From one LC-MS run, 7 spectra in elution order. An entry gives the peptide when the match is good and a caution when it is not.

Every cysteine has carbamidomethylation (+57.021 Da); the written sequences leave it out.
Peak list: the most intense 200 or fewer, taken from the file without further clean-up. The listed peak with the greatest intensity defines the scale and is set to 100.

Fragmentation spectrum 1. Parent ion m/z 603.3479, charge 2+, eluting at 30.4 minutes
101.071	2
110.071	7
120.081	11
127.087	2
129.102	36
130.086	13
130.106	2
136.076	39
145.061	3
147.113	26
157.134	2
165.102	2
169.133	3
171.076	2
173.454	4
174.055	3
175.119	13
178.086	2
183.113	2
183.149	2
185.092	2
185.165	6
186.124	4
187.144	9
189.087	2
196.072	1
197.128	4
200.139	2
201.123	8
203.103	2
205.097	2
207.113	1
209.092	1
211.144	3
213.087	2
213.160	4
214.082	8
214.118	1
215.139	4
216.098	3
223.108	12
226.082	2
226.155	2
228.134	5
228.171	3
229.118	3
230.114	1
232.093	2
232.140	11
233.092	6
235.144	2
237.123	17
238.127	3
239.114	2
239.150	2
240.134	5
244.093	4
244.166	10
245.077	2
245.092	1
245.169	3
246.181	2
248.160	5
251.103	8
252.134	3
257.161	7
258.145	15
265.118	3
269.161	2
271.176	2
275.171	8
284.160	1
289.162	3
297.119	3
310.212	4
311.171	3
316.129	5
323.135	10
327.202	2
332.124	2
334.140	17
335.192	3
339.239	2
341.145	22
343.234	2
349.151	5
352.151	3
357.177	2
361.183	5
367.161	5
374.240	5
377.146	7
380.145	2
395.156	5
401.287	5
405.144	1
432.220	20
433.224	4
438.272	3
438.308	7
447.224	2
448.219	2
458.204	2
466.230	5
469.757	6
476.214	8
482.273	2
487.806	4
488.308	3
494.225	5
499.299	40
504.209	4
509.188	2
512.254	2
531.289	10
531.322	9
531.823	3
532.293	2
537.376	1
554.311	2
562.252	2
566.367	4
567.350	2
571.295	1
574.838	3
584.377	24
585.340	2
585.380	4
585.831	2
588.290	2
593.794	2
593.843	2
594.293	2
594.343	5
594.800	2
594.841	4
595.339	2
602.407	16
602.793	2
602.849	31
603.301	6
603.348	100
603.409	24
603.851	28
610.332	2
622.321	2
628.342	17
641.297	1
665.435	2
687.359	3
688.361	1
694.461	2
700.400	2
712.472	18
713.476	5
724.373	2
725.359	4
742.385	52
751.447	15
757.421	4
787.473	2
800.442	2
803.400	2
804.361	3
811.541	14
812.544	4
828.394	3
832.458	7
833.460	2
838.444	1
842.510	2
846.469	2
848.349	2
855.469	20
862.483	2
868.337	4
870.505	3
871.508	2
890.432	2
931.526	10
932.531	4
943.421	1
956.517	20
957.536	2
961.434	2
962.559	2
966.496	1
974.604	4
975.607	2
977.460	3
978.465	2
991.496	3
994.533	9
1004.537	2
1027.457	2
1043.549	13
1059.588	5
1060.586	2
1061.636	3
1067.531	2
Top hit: no peptide assigned
Measured neutral mass: 1204.681 Da
Several fragments fit a peptide of similar m/z: YSTLNEPINR (2+, m/z 603.81): 175.119 = y1 | 251.103 = b2 | 289.162 = y2 | 352.151 = b3 | 499.299 = y4 | 628.342 = y5 | 742.385 = y6 | 855.469 = y7 | 956.517 = y8 | 1043.549 = y9

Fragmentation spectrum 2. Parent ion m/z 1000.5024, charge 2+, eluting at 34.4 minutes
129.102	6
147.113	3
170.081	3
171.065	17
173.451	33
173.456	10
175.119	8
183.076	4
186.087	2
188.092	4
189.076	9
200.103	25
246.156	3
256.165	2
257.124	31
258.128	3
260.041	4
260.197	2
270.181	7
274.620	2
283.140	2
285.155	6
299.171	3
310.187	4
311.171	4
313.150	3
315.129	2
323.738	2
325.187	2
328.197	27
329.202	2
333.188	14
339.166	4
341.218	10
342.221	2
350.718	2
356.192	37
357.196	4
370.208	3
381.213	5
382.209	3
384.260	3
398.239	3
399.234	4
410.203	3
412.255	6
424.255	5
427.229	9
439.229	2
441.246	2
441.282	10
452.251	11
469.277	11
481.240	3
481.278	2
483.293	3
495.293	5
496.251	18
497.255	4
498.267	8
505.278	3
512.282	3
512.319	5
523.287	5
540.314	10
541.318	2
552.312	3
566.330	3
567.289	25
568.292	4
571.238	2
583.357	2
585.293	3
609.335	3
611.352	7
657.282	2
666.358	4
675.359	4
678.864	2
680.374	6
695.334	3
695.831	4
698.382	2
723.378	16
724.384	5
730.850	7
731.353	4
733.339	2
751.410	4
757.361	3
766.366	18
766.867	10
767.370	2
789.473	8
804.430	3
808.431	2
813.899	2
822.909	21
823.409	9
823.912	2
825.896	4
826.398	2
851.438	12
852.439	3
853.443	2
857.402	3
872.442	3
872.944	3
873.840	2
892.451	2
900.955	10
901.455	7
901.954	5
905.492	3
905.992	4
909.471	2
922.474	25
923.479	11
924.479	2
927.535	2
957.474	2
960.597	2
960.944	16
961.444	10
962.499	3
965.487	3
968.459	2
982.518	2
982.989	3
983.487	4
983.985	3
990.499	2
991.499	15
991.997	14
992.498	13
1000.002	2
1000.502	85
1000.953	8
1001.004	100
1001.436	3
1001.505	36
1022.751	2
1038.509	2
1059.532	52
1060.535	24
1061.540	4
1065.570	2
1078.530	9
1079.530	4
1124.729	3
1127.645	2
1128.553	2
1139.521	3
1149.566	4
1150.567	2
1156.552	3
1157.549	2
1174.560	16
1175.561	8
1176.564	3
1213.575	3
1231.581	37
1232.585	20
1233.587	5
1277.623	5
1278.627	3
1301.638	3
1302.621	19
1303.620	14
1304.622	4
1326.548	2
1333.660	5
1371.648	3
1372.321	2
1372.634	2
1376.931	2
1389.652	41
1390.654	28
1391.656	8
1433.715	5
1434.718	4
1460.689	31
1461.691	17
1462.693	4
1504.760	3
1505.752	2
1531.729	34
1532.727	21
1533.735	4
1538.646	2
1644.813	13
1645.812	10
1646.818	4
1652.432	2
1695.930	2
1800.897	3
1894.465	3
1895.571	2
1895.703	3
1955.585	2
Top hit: unknown
Measured neutral mass: 1998.990 Da

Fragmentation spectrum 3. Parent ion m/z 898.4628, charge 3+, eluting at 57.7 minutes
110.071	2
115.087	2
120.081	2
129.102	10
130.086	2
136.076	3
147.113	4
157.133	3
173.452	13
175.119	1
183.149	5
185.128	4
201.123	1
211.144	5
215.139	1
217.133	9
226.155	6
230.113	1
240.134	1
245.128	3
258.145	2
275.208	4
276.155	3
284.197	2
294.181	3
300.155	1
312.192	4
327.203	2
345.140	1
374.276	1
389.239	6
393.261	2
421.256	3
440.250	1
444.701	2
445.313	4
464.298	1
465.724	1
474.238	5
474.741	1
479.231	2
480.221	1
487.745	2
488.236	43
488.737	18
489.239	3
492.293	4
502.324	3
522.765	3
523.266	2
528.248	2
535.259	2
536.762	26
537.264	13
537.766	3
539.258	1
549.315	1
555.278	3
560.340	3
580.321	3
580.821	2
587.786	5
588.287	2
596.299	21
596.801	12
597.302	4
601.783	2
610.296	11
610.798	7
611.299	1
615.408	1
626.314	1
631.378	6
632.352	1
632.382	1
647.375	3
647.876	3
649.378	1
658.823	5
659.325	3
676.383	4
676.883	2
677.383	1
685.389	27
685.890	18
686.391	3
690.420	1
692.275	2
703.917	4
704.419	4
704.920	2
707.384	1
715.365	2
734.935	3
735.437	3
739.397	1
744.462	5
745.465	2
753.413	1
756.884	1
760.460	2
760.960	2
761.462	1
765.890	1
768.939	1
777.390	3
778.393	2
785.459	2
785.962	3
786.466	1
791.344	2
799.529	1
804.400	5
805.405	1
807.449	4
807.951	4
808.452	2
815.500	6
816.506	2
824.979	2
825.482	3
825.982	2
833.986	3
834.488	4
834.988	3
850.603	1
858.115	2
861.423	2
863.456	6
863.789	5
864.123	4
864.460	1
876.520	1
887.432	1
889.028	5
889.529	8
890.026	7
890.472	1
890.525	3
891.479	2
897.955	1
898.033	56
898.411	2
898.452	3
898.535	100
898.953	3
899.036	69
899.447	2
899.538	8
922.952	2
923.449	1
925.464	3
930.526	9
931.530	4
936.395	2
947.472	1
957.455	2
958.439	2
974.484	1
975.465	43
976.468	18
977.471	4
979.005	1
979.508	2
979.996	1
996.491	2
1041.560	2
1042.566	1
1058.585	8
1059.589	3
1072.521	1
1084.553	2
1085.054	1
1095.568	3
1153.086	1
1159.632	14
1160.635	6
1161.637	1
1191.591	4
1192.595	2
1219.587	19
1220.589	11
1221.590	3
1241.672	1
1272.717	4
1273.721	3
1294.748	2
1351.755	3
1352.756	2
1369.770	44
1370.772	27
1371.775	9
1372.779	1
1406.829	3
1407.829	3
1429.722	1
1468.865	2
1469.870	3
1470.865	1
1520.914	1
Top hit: ISSTTDALTGLYNRKYLDEYIEK
Probability correct: 40%
Runners-up: none
Measured neutral mass: 2692.367 Da
Fragment ions: 129.102 = y1-H2O | 130.086 = y1-NH3 | 136.076 = Imm-Y | 147.113 = y1 | 201.123 = b2 | 258.145 = y2-H2O | 276.155 = y2 | 389.239 = y3 | 528.248 = y8-NH3^2+ | 536.762 = y8^2+ | 537.264 = y8^2+ isotope | 537.766 = y8^2+ 2nd isotope | 947.472 = b10 | 1072.521 = y8 | 1153.086 = b20^2+

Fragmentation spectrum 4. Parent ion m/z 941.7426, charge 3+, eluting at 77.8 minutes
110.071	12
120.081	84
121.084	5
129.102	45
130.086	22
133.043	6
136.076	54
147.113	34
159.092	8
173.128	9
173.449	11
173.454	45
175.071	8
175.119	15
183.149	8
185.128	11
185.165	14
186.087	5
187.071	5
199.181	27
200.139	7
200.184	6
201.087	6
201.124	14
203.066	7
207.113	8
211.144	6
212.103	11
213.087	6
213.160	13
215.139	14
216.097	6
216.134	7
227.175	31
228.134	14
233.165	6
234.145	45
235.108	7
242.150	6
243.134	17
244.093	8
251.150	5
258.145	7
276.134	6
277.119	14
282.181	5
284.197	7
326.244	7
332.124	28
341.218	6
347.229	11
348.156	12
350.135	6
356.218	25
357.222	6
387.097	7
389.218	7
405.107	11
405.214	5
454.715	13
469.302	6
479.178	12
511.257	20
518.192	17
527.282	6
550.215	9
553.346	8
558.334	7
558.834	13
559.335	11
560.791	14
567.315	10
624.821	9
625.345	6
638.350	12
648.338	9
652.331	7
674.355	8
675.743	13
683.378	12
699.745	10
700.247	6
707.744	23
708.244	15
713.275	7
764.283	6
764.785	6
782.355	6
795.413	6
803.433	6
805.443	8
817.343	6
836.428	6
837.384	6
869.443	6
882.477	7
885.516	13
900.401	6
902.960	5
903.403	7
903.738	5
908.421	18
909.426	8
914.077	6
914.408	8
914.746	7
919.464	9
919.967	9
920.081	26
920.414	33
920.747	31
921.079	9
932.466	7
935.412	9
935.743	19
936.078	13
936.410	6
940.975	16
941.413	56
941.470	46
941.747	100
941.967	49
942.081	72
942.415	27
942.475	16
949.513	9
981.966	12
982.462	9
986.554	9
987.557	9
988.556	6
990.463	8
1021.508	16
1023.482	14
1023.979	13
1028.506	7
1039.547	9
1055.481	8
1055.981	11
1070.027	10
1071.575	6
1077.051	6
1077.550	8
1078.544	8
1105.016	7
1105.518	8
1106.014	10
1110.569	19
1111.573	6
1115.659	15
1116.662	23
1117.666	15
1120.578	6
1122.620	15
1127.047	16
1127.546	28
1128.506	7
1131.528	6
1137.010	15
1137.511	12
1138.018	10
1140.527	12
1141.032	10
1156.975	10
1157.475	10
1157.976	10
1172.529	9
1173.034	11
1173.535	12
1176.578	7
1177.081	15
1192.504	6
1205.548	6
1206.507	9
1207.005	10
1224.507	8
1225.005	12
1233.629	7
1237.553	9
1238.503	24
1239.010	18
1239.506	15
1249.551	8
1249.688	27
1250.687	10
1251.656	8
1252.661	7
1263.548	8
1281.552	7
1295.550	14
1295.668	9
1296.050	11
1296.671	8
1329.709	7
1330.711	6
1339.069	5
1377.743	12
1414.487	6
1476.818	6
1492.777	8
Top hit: none found
Measured neutral mass: 2822.206 Da
Several fragments fit a peptide of similar m/z: NAHDSVGGVALVQVVGAPIGLGEPIYYK (3+, m/z 941.84): 147.113 = y1 | 186.087 = b2 | 683.378 = y5 | 837.384 = b9 | 869.443 = y7 | 908.421 = b10 | 1021.508 = b11 | 1039.547 = y9 | 1120.578 = b12 | 1249.688 = y11 | 1377.743 = y13 | 1476.818 = y14

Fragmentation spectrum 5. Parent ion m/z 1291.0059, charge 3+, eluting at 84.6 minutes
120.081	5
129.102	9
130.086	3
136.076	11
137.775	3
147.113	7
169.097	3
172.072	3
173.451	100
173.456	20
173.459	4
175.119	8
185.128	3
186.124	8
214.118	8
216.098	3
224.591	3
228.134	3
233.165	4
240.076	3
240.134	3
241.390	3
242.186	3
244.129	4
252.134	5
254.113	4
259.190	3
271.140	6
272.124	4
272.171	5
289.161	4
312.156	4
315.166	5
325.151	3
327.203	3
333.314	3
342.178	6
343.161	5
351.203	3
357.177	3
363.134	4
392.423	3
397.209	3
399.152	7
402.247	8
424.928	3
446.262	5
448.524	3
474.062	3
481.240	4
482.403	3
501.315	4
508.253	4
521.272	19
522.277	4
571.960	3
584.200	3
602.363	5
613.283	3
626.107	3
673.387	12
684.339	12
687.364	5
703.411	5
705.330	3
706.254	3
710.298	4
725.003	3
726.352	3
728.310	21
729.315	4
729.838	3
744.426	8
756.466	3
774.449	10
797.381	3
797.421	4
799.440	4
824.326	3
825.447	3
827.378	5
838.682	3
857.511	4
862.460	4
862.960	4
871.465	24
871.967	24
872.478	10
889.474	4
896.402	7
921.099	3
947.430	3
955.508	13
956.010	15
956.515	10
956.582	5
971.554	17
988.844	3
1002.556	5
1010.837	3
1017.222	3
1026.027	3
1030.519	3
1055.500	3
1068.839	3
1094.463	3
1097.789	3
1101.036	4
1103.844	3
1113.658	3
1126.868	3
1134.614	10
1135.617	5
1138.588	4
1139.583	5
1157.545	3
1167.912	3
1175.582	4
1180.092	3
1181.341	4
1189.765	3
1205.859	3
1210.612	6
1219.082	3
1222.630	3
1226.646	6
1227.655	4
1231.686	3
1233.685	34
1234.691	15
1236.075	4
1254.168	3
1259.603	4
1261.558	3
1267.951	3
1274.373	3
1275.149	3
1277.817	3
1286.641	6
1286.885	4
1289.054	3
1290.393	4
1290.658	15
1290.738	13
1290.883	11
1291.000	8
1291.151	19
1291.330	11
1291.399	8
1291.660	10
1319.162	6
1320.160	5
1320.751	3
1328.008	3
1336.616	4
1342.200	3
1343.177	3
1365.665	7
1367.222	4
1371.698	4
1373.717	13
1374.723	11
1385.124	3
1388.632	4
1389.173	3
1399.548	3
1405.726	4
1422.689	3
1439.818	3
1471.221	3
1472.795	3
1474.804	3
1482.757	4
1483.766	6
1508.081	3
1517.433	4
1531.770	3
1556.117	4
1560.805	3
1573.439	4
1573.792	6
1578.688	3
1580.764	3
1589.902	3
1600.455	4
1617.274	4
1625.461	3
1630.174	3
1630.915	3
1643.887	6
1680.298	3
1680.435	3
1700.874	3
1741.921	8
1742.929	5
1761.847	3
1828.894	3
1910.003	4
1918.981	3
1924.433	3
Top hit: no peptide assigned
Measured neutral mass: 3869.996 Da

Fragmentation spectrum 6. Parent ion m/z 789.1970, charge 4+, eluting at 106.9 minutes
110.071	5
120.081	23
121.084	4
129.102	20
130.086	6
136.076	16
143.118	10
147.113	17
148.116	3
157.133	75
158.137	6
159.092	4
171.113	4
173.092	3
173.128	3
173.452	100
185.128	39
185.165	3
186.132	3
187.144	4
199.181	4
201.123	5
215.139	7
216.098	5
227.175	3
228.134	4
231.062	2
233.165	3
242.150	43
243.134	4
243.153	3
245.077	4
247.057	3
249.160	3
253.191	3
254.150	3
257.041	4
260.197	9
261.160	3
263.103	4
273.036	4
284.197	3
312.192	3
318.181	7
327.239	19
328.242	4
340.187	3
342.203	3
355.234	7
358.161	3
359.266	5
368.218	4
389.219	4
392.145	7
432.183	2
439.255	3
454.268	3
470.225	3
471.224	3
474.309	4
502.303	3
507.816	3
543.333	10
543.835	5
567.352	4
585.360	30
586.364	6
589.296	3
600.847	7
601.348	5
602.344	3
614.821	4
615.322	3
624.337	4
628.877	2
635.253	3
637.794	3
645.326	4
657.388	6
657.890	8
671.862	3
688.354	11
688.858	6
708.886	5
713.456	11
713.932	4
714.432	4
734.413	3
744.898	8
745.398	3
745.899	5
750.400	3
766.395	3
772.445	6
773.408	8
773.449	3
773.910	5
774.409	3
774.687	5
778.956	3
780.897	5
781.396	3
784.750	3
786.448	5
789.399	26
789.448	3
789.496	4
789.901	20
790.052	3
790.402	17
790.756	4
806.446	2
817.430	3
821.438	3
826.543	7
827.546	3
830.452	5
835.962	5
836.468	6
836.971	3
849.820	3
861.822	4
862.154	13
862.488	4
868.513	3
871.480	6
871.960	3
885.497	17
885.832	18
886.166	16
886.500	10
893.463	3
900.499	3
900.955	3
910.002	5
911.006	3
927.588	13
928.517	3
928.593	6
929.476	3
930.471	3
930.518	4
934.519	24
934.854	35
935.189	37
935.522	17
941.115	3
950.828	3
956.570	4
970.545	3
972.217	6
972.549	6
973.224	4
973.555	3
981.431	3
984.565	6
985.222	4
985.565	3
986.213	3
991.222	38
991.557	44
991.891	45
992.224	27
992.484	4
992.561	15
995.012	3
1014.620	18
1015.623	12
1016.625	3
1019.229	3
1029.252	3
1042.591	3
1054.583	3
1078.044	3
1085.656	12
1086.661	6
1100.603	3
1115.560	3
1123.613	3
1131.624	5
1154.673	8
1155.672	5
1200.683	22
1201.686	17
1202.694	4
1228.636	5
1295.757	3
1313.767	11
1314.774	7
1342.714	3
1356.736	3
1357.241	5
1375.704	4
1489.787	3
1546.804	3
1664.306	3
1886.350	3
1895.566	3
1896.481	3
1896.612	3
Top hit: no confident match
Measured neutral mass: 3152.759 Da

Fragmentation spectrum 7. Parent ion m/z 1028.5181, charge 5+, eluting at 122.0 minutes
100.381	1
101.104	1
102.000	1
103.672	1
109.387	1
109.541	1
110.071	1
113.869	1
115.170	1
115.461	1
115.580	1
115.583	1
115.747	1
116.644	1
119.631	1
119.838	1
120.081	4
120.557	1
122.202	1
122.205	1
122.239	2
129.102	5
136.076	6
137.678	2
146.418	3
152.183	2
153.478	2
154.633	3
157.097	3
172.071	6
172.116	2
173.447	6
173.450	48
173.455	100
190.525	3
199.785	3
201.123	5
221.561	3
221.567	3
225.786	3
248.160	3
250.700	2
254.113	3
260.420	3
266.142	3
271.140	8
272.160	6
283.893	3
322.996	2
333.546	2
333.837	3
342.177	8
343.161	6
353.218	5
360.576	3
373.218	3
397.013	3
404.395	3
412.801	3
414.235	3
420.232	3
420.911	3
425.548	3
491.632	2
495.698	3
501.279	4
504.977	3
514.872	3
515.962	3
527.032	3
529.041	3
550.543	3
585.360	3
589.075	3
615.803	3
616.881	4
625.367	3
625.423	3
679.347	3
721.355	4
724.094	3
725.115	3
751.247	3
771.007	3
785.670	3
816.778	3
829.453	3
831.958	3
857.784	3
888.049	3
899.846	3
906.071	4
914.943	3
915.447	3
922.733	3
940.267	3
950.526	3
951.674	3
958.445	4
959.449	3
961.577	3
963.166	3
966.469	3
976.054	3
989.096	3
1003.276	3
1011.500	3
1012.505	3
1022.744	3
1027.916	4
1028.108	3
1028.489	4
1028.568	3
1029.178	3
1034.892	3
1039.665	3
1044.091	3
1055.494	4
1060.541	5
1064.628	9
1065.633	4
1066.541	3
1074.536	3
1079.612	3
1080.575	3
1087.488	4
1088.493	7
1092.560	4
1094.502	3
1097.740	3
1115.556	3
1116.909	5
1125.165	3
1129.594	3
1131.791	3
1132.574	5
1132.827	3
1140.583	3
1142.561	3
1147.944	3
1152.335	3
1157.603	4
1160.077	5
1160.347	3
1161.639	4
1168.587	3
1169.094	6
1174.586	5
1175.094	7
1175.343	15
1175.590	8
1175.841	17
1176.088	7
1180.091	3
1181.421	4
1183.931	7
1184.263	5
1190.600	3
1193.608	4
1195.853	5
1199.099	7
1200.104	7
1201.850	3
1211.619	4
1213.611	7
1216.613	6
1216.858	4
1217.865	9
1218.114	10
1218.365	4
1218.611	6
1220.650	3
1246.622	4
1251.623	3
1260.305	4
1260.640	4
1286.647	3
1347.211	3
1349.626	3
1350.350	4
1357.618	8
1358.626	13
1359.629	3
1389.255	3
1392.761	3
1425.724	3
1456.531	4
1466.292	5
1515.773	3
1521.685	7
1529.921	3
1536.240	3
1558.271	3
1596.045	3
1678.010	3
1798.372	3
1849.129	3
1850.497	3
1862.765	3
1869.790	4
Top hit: no confident match
Measured neutral mass: 5137.554 Da

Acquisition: Species listed for the study: Sulfurospirillum multivorans and Sulfurospirillum cavolei NBRC 109482. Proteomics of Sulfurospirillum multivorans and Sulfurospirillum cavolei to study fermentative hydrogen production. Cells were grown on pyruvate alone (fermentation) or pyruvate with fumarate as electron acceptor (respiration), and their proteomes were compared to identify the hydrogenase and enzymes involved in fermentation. Sample conditions: material: cells; extract: crude extract, short SDS gel cleanup. The digest was prepared with trypsin. The measurements used Orbitrap Fusion as the mass spectrometer and HCD for fragmentation.